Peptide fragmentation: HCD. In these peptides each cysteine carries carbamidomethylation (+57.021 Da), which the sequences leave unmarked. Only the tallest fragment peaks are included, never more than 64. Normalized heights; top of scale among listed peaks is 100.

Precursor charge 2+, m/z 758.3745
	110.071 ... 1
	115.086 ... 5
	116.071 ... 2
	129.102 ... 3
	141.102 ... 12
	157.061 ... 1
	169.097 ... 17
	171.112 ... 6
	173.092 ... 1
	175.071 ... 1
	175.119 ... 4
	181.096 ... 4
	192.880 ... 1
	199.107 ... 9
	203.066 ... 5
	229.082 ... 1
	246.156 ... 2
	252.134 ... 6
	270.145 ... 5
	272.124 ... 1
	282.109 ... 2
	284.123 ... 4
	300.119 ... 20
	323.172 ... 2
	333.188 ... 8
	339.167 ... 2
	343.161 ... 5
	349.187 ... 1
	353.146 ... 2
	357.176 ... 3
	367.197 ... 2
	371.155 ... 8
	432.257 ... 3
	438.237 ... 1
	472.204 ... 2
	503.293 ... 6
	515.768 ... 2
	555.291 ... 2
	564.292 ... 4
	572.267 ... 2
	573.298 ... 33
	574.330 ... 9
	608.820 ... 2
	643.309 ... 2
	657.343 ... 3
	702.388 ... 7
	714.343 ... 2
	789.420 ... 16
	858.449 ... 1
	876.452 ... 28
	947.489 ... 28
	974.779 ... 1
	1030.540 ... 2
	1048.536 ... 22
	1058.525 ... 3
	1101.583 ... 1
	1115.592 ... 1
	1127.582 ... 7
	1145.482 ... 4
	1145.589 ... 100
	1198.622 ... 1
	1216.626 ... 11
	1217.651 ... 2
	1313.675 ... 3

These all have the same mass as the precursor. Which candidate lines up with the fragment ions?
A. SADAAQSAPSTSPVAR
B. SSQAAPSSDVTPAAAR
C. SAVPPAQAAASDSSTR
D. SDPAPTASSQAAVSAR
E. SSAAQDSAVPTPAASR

Selected: D, SDPAPTASSQAAVSAR.

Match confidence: secure, 99%
Marked peaks: 141.102 = internal PA-CO; 169.097 = internal PA; 171.112 = internal AV; 173.092 = internal TA; 175.071 = a2; 175.119 = y1; 181.096 = internal PT-H2O; 199.107 = internal PT; 203.066 = b2; 246.156 = y2; 252.134 = internal APT-H2O; 270.145 = internal APT; 272.124 = a3; 282.109 = b3-H2O; 284.123 = internal DPA; 300.119 = b3; 333.188 = y3; 343.161 = a4; 353.146 = b4-H2O; 357.176 = internal PTAS; 367.197 = internal PAPT; 371.155 = b4; 432.257 = y4; 438.237 = internal PAPTA; 503.293 = y5; 515.768 = y11-H2O²⁺; 564.292 = y12-H2O²⁺; 572.267 = internal PTASSQ; 573.298 = y12²⁺; 574.330 = y6; 608.820 = y13²⁺; 657.343 = y14²⁺; 702.388 = y7; 789.420 = y8; 858.449 = y9-H2O; 876.452 = y9; 947.489 = y10; 1048.536 = y11; 1127.582 = y12-H2O; 1145.589 = y12; 1198.622 = y13-H2O; 1216.626 = y13; 1313.675 = y14